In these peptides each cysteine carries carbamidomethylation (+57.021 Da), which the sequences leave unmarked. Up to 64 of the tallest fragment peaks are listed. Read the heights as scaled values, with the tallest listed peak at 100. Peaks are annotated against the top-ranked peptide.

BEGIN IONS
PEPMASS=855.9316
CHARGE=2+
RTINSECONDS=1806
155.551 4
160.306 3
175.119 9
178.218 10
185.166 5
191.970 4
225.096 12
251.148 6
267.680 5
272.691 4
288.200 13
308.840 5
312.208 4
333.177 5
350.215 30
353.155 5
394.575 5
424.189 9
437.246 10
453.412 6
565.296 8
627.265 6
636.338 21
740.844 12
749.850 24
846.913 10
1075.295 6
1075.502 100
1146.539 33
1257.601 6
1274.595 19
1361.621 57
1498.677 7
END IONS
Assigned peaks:
- 1075.502: y9+
- 1361.621: y12+
- 1146.539: y10+
- 350.215: b3+
- 749.850: y13++
- 636.338: b6+
- 1274.595: y11+
- 288.200: y2+
- 740.844: y13-H2O++
- 225.096: int(HS)
- 846.913: precursor-H2O++
- 437.246: b4+
- 424.189: int(HSQA)
- 175.119: y1+
- 565.296: b5+
- 1498.677: y13+
- 251.148: int(LH)
- 353.155: int(HSQ)
- 185.166: a2+
Top hit: VLHSQAPQSSMQEIR
Confidence: near certain
Alternatives: none close
PTMs: none
Elemental formula: C71H119N23O24S
Precursor error: -1.9 ppm
Share of listed intensity explained: 84%
Backbone bonds with an ion: 7 of 14
Source protein: AarF domain-containing protein kinase 1 (ADCK1, Q86TW2)
Protein positions: 124-138
Species: Homo sapiens
Observed mass: 1709.849 Da
Order not shown by the fragments: V1-L2, P7-E13

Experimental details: The sample was obtained from Homo sapiens. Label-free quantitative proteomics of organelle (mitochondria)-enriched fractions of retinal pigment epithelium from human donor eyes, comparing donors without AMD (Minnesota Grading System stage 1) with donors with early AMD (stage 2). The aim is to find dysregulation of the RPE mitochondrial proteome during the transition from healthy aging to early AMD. RPE pellets freeze/thawed, differential centrifugation to organelle-enriched fraction; surfactant cocktail extraction, precipitation, on-pellet tryptic digestion; nano-LC (65 cm C18, 180 min) Orbitrap Fusion Lumos DDA, HCD, 240k MS1 (IonStar label-free). Proteolysis: trypsin. For these measurements the instrument was Orbitrap Fusion Lumos.